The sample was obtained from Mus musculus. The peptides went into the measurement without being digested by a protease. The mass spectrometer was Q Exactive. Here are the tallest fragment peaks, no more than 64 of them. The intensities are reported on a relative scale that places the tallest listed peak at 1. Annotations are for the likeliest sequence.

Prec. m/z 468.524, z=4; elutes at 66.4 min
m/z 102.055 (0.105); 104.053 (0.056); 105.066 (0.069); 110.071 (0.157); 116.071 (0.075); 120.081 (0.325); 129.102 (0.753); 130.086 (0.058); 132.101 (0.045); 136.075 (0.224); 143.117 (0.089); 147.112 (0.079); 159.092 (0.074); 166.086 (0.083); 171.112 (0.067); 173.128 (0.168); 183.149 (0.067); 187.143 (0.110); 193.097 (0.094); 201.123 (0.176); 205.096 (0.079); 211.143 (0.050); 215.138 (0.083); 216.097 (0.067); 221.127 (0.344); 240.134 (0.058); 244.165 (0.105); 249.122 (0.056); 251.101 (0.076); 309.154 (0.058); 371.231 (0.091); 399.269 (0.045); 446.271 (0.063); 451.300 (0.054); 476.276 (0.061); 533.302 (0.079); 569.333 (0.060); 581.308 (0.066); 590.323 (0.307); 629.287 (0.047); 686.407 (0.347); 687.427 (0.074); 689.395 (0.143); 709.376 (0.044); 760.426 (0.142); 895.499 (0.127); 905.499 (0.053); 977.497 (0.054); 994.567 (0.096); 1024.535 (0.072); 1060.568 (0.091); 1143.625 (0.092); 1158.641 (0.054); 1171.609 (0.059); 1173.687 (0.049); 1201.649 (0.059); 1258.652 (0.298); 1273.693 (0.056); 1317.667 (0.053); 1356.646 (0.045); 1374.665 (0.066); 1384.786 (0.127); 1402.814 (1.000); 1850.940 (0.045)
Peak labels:
147.112: y1 +K
446.271: y5
533.302: y6 +S
590.323: y7 +G
689.395: y8 +V
760.426: y9 +A
216.097: b2 +SQ
129.102: y1-H2O
130.086: y1-NH3
895.499: b9-H2O
994.567: b10-H2O
Putative peptide: SQGKVLQATVVAVGSGGKGK (0.90)
Elemental formula: C80H143N25O26 | Calculated monoisotopic mass: 1870.0636 Da | Explained intensity: 24%